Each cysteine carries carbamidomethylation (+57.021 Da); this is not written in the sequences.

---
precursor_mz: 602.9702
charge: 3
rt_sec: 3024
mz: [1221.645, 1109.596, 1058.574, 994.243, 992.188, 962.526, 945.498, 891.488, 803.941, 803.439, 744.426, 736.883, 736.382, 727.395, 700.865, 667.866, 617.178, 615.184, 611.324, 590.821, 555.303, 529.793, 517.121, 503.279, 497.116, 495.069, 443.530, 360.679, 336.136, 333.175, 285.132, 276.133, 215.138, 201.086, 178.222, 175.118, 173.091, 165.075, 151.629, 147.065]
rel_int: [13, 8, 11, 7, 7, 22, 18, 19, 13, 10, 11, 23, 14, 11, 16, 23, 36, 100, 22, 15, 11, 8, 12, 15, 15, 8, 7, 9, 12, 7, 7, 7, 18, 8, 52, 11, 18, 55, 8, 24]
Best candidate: MGFAGYATDNLHQLLR (90%)
Calculated monoisotopic mass: 1805.8883 Da
Mass error: +0.3 ppm
Cleavages seen: 5 of 15
Protein: Lhr helicase/ probable uracil glycosylase (lhr, A0QT91)
Ion assignments: [(175.12, "y1"), (336.14, "b3"), (555.30, "y9²⁺"), (590.82, "y10²⁺"), (700.87, "y12²⁺"), (736.38, "y13²⁺"), (736.88, "y13²⁺ isotope"), (1109.60, "y9")]
Another precursor seems to contribute: ELAFQLGLEGK (2+, m/z 602.83): y3 333.18, y5 503.28, y8 891.49, y9 962.53

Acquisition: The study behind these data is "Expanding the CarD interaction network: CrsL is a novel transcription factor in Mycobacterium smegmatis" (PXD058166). Species sampled: Mycolicibacterium smegmatis. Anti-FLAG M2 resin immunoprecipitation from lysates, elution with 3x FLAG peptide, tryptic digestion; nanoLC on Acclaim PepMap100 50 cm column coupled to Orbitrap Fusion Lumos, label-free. Recorded for this sample: material: cells; genotype: CarD-FLAG; treatment: anhydrotetracycline induction; dose: 1 ng/mL anhydrotetracycline; time: exponential phase (6 h); medium: Middlebrook 7H9 with 0.2% glycerol and 0.05% Tween 80; extract: anti-FLAG immunoprecipitation eluate. The sample was digested using trypsin. Fragment spectra were generated by HCD and measured on Orbitrap Fusion Lumos.